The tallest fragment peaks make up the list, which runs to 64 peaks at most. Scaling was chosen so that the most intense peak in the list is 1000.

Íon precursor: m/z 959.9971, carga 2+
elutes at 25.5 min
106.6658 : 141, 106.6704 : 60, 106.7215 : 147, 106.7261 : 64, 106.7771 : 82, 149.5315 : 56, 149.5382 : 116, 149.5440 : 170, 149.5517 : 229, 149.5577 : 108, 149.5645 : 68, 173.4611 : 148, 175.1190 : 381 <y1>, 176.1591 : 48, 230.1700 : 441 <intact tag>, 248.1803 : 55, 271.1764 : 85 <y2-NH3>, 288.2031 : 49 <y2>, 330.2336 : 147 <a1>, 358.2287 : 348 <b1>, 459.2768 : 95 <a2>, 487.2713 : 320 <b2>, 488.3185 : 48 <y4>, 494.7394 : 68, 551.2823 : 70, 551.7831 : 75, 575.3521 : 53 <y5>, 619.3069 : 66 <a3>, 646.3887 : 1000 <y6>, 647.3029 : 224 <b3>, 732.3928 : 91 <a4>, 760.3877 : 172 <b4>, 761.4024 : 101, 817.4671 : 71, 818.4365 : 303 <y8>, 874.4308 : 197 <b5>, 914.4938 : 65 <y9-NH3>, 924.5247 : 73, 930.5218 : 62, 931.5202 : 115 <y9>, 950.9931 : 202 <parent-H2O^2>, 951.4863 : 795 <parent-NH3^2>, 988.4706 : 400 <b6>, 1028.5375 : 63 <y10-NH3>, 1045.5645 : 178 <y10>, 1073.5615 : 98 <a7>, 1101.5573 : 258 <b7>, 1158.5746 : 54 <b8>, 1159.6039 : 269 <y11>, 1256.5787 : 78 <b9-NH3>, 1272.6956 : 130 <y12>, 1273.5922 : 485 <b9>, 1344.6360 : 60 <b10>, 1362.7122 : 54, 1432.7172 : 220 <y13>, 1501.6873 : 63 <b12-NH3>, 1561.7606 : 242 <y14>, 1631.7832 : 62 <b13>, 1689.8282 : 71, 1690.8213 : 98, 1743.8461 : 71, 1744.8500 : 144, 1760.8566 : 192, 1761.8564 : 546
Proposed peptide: (+229.16)-QEC(+57.02)LNNIGDASSLIR, confident, 99%
Modifications: a TMT 6/10/11-plex tag on the N-terminus and carbamidomethylation on C3
Chemical formula: C76[13C]4H136N23[15N]O28S
Theoretical neutral mass: 1917.9781 Da
Precursor mass error: +0.8 ppm
Bonds covered: 13 of 14
Source protein: Transportin-2 (TNPO2, O14787)
Species: Homo sapiens
Observed mass: 1917.980 Da

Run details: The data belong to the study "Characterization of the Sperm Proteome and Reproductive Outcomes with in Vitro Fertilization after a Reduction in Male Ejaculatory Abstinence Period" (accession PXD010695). Sample: Homo sapiens. The sample: material: sperm from semen; clinical group: normal. Proteins were cut into peptides with trypsin. Data were collected with HCD fragmentation on Orbitrap Fusion.